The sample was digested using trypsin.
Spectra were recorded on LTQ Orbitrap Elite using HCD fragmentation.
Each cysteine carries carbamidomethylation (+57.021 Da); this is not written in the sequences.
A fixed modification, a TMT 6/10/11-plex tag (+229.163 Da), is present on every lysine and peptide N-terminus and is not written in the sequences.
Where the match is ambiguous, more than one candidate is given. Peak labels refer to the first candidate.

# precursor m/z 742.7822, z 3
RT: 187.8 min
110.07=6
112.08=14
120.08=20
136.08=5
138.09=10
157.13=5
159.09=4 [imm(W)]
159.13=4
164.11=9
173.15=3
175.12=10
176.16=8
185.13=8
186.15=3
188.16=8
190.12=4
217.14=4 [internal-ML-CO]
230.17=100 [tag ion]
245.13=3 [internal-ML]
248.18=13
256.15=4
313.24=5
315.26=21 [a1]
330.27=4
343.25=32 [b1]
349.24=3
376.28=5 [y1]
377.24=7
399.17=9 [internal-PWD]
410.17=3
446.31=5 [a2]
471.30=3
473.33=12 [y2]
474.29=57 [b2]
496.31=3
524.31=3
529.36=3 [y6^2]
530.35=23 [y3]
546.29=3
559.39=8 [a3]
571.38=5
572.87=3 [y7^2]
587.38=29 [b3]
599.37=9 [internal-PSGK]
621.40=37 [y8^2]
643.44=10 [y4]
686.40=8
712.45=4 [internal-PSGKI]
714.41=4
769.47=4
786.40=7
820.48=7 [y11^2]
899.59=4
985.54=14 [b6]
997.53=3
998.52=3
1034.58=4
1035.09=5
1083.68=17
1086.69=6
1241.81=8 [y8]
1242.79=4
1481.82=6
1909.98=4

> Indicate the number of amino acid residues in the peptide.
The peptide has 14 residues.

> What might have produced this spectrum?
1. IMLPWDPSGKIGPK | very high, 99%

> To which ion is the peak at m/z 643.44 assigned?
m/z 643.44 is labelled y4, which refers to the last 4 residues (IGPK), charge 1+.

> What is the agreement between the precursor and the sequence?
Calculated m/z: 742.7811; error: +1.5 ppm.

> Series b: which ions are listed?
b1, b2, b3 and b6.

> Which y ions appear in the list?
y1, y2, y3, y4, y6, y7, y8 and y11.